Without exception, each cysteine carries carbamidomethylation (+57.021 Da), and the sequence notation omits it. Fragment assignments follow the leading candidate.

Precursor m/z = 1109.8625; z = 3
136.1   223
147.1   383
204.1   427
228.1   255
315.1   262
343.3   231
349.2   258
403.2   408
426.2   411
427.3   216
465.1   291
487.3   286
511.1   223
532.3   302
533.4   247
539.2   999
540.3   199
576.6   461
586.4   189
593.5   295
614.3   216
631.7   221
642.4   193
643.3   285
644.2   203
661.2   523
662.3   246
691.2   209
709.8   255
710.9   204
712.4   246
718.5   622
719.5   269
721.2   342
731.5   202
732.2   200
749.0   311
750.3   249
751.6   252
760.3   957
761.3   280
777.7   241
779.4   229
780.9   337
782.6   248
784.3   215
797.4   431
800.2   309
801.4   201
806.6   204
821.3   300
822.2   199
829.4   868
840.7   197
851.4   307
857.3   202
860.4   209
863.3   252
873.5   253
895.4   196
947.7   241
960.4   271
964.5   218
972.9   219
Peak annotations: 136.1 is imm Y, 147.1 is y1+, 204.1 is y2+, 315.1 is y3-NH3+, 403.2 is y4+, 426.2 is b4+, 532.3 is y5+, 539.2 is b5+, 540.3 is b5+ iso1, 576.6 is b11++, 643.3 is y6-H2O+, 661.2 is y6+, 662.3 is y6+ iso1, 718.5 is b14++, 760.3 is y7+, 761.3 is y7+ iso1, 800.2 is b15++, 821.3 is b8+, 822.2 is b8+ iso1, 873.5 is y8+, 960.4 is y9+
Putative peptide: SNSHLPANSQDVQGYITNQSPESIVEEAQGK
Assignment confidence: 99%
Also possible: none close
Mods: none
Monoisotopic mass: 3326.5651 Da
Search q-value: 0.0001
Source protein: Ankyrin repeat domain-containing protein 17 (Ankrd17, Q99NH0)
Residues: 780-810
Taxon: Mus musculus
Observed mass: 3326.566 Da

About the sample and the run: The analysed material came from Mus musculus. Sample conditions: material: foetal testis; time: embryonic day 16.5; genotype: wild type; treatment: benzonase; extract: anti-HA immunoprecipitation. The digest was prepared with trypsin. Peptides were fragmented with HCD and the spectra were recorded on Orbitrap Fusion Lumos. Fragments were measured at unit resolution, so match them within 0.5 m/z.